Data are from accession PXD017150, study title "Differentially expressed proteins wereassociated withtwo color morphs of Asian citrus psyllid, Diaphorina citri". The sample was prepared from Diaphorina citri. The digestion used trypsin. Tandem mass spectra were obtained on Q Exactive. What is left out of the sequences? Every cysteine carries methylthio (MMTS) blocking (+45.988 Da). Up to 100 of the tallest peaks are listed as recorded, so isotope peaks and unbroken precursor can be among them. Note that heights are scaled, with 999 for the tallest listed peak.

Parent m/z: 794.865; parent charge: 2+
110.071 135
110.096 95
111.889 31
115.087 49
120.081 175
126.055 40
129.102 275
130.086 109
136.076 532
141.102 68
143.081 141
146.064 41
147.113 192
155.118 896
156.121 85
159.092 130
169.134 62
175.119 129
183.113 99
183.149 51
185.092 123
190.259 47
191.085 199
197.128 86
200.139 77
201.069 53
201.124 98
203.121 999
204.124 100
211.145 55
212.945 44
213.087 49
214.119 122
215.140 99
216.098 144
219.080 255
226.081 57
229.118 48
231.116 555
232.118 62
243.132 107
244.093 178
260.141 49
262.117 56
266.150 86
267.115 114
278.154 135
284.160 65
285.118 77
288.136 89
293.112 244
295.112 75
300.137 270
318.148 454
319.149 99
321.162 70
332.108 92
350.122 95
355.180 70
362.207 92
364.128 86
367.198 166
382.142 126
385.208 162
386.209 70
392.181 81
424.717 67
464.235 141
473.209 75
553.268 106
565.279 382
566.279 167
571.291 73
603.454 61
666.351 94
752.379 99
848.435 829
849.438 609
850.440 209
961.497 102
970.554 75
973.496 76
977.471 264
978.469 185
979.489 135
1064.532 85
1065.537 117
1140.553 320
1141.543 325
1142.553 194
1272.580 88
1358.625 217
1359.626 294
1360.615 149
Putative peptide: VMSMYEPSVTWMK
P(correct): 99%
Modified residues: none; Chemical formula: C71H109N15O20S3; Monoisotopic mass: 1587.7135 Da; Bonds covered: 9 of 12; Observed mass: 1587.715 Da
Annotated peaks: 129.102 [y1-H2O]; 130.086 [y1-NH3]; 136.076 [imm(Y)]; 147.113 [y1]; 159.092 [imm(W)]; 183.113 [VT-H2O internal]; 185.092 [PS internal]; 191.085 [MS-CO internal]; 201.069 [MS-H2O internal]; 201.124 [VT internal]; 203.121 [a2]; 204.124 [a2 isotope]; 219.080 [MS internal]; 231.116 [b2]; 232.118 [b2 isotope]; 260.141 [y2-H2O]; 266.150 [PSV-H2O internal]; 267.115 [MY-CO internal]; 278.154 [y2]; 284.160 [PSV internal]; 288.136 [TW internal]; 293.112 [YE internal]; 295.112 [MY internal]; 300.137 [b3-H2O]; 318.148 [b3]; 319.149 [b3 isotope]; 332.108 [MSM-H2O internal]; 350.122 [MSM internal]; 382.142 [SMY internal]; 385.208 [PSVT internal]; 386.209 [PSVT internal isotope]; 424.717 [y7++]; 464.235 [y3]; 565.279 [y4]; 566.279 [y4 isotope]; 571.291 [PSVTW internal]; 848.435 [y7]; 849.438 [y7 isotope]; 850.440 [y7 2nd isotope]; 977.471 [y8]; 978.469 [y8 isotope]; 1140.553 [y9]; 1358.625 [y11]; 1359.626 [y11 isotope]